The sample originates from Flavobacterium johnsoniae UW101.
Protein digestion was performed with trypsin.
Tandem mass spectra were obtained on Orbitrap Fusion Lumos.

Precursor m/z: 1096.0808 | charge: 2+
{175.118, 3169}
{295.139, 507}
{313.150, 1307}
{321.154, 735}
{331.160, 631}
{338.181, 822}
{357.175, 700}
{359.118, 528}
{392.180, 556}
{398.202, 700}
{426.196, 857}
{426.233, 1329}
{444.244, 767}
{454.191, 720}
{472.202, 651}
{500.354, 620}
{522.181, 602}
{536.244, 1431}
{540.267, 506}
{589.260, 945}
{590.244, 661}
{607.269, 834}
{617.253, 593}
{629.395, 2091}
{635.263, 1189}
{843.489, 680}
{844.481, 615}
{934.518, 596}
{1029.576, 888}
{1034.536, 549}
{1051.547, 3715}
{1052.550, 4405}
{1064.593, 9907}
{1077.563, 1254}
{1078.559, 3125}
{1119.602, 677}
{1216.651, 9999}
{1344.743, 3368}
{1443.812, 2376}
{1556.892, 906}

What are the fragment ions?
* 1216.65 = y10
* 1344.74 = y11
* 175.12 = y1
* 1443.81 = y12
* 629.40 = y5
* 635.26 = b6
* 1556.89 = y13
* 607.27 = a6
* 454.19 = b5-H2O
* 357.18 = b4
* 843.49 = y7
* 1119.60 = y9
* 472.20 = b5
* 500.35 = y4
* 617.25 = b6-H2O
* 392.18 = DYI internal
* 359.12 = GADD internal

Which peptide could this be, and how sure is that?
1. LGADDYIVKPFEVDELVLR: 0.99